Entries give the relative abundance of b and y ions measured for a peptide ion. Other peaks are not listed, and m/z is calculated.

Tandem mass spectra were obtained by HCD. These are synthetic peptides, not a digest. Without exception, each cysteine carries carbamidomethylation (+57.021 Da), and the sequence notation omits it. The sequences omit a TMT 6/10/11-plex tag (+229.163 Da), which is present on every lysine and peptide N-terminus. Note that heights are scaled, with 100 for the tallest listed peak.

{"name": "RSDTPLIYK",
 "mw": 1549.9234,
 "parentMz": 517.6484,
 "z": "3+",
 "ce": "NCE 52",
 "mz_values": [193.639, 237.155, 294.669, 345.193, 376.276, 386.271, 393.719, 450.261, 473.303, 539.339, 588.330, 652.423, 689.378, 765.507, 786.431, 899.515],
 "intensity_values": [13, 5, 100, 6, 35, 7, 6, 2, 5, 35, 22, 7, 3, 1, 2, 2],
 "ann": ["b(1)²⁺", "b(2)²⁺", "b(3)²⁺", "b(4)²⁺", "y(1)", "b(1)", "b(5)²⁺", "b(6)²⁺", "b(2)", "y(2)", "b(3)", "y(3)", "b(4)", "y(4)", "b(5)", "b(6)"]}

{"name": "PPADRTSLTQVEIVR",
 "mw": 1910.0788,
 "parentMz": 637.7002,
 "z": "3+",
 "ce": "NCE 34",
 "mz_values": [175.119, 274.187, 327.223, 383.724, 387.271, 477.764, 495.313, 516.314, 584.830, 610.340, 615.382, 648.859, 651.380, 698.393, 743.441, 762.915, 792.939, 819.457, 844.489, 868.991, 957.573, 1044.605, 1145.652],
 "intensity_values": [100, 7, 4, 9, 23, 5, 10, 13, 7, 35, 17, 28, 36, 24, 16, 51, 27, 14, 27, 35, 7, 19, 15],
 "ann": ["y(1)", "y(2)", "b(1)", "b(5)²⁺", "y(3)", "b(7)²⁺", "b(3)", "y(4)", "b(9)²⁺", "b(4)", "y(5)", "b(10)²⁺", "y(11)²⁺", "b(11)²⁺", "y(6)", "b(12)²⁺", "y(14)²⁺", "b(13)²⁺", "y(7)", "b(14)²⁺", "y(8)", "y(9)", "y(10)"]}

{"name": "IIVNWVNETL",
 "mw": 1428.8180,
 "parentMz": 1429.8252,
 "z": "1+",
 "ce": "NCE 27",
 "mz_values": [343.254, 456.338, 555.407, 669.450, 855.529, 875.426, 954.597, 974.494, 1068.640, 1087.578, 1197.683, 1298.731],
 "intensity_values": [22, 34, 52, 53, 78, 2, 100, 2, 26, 3, 65, 42],
 "ann": ["b(1)", "b(2)", "b(3)", "b(4)", "b(5)", "y(7)", "b(6)", "y(8)", "b(7)", "y(9)", "b(8)", "b(9)"]}

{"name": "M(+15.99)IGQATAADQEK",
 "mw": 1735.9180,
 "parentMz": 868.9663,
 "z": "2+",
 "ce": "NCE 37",
 "mz_values": [376.276, 377.206, 490.290, 505.318, 547.311, 633.377, 675.370, 746.407, 748.404, 819.441, 847.455, 890.478, 918.492, 989.529, 991.526, 1062.563, 1104.556, 1190.621, 1232.614, 1247.643, 1360.727],
 "intensity_values": [75, 45, 11, 25, 6, 100, 10, 7, 30, 32, 5, 38, 3, 2, 31, 27, 6, 7, 1, 31, 18],
 "ann": ["y(1)", "b(1)", "b(2)", "y(2)", "b(3)", "y(3)", "b(4)", "b(5)", "y(4)", "y(5)", "b(6)", "y(6)", "b(7)", "b(8)", "y(7)", "y(8)", "b(9)", "y(9)", "b(10)", "y(10)", "y(11)"]}

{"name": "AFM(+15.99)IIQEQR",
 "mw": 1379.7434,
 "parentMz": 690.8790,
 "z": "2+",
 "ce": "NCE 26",
 "mz_values": [175.119, 301.207, 303.178, 432.220, 448.276, 560.279, 595.311, 673.363, 708.395, 786.447, 821.479, 933.482, 949.538, 1078.580, 1080.551, 1206.639],
 "intensity_values": [30, 40, 100, 5, 19, 8, 12, 13, 21, 8, 25, 7, 18, 44, 19, 12],
 "ann": ["y(1)", "b(1)", "y(2)", "y(3)", "b(2)", "y(4)", "b(3)", "y(5)", "b(4)", "y(6)", "b(5)", "y(7)", "b(6)", "b(7)", "y(8)", "b(8)"]}

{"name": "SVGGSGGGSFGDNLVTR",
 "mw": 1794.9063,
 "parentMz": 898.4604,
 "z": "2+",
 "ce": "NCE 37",
 "mz_values": [175.119, 276.167, 317.202, 375.235, 416.271, 473.292, 488.319, 530.314, 602.362, 617.346, 674.367, 717.389, 731.389, 774.410, 788.410, 875.442, 921.479, 1008.511, 1022.510, 1065.532, 1079.532, 1122.554, 1179.575, 1194.559, 1266.607, 1308.602, 1323.629, 1380.650, 1421.686, 1479.719, 1520.754],
 "intensity_values": [36, 10, 61, 6, 23, 16, 8, 12, 100, 12, 9, 3, 9, 7, 13, 22, 5, 3, 8, 4, 4, 5, 8, 23, 6, 15, 7, 24, 4, 11, 2],
 "ann": ["y(1)", "y(2)", "b(1)", "y(3)", "b(2)", "b(3)", "y(4)", "b(4)", "y(5)", "b(5)", "b(6)", "y(6)", "b(7)", "y(7)", "b(8)", "b(9)", "y(8)", "y(9)", "b(10)", "y(10)", "b(11)", "y(11)", "y(12)", "b(12)", "y(13)", "b(13)", "y(14)", "y(15)", "b(14)", "y(16)", "b(15)"]}

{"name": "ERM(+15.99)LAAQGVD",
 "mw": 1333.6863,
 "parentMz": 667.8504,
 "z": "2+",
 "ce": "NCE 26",
 "mz_values": [233.113, 290.135, 359.213, 418.193, 423.739, 459.257, 489.230, 515.314, 523.287, 551.797, 601.332, 775.433, 846.471, 917.508, 976.488, 1045.566, 1102.588],
 "intensity_values": [3, 1, 3, 4, 2, 3, 2, 2, 22, 30, 100, 1, 3, 7, 3, 5, 4],
 "ann": ["y(2)", "y(3)", "b(1)", "y(4)", "b(5)²⁺", "b(6)²⁺", "y(5)", "b(2)", "b(7)²⁺", "b(8)²⁺", "b(9)²⁺", "b(4)", "b(5)", "b(6)", "y(9)", "b(7)", "b(8)"]}